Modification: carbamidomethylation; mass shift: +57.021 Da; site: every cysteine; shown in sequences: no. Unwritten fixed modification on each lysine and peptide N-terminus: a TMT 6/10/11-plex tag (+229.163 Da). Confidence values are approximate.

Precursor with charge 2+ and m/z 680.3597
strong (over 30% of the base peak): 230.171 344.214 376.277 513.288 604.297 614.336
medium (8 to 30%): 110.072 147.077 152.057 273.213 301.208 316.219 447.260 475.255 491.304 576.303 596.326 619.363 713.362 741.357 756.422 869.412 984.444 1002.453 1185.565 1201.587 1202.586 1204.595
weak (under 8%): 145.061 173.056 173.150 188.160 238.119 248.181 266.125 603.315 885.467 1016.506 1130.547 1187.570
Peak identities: 376.28 [y1]; 491.30 [y2]; 619.36 [y3]; 756.42 [y4]; 885.47 [y5]; 1016.51 [y6]; 344.21 [b1]; 475.26 [b2]; 604.30 [b3]; 741.36 [b4]; 869.41 [b5]; 984.44 [b6]; 316.22 [a1]; 447.26 [a2]; 576.30 [a3]; 713.36 [a4]; 266.13 [internal HQ]; 110.07 [H immonium]; 230.17 [tag ion]
First choice: NMQ[Deamidated]HQN[Deamidated]K
P(correct): 99%
Modified residues: deamidation on Q3 and deamidation on N6
Monoisotopic mass: 1358.7018 Da
Error: +2.2 ppm
Explained intensity: 64%
Protein match: Transmembrane and coiled-coil domain-containing protein 3 (Tmco3, Q8BH01)
Residues: 169-175
Organism: Mus musculus
Stretches of unproven order: none

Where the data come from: Species of origin: Mus musculus. Sample conditions: strain: C57BL/6J; material: pancreatic islets.